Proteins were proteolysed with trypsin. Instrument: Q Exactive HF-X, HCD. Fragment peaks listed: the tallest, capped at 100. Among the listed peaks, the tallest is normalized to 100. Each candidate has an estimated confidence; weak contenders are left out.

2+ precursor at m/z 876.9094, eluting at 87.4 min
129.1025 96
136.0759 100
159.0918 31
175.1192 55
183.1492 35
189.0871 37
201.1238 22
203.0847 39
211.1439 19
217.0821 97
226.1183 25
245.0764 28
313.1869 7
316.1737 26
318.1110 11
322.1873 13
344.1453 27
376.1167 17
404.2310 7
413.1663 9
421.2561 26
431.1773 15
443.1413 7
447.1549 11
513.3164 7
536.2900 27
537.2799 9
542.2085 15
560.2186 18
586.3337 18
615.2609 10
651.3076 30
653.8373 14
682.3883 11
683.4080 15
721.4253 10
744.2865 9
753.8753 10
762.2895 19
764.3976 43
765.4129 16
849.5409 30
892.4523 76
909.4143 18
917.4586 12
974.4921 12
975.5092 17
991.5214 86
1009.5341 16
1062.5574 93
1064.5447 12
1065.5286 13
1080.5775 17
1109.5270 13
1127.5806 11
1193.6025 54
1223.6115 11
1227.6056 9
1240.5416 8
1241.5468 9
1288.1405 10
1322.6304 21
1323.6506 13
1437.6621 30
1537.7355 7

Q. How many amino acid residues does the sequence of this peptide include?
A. A total of 15 residues.

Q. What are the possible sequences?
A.
1. SEVDEMAVQLDDVFR | confident

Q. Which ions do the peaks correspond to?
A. 175.1192 is y1, 322.1873 is y2, 421.2561 is y3, 651.3076 is y5, 764.3976 is y6, 892.4523 is y7, 991.5214 is y8, 1062.5574 is y9, 1193.6025 is y10, 1322.6304 is y11, 1437.6621 is y12, 217.0821 is b2, 431.1773 is b4, 560.2186 is b5, 762.2895 is b7, 404.2310 is y3-17, 974.4921 is y8-17, 413.1663 is b4-18, 542.2085 is b5-18, 744.2865 is b7-18, 189.0871 is a2, 203.0847 is internal MA, 245.0764 is internal DE, 344.1453 is internal EVD, 376.1167 is internal DEM, 447.1549 is internal DEMA

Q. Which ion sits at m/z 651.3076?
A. That peak, m/z 651.3076, is y5: the last 5 residues (DDVFR), charge 1+.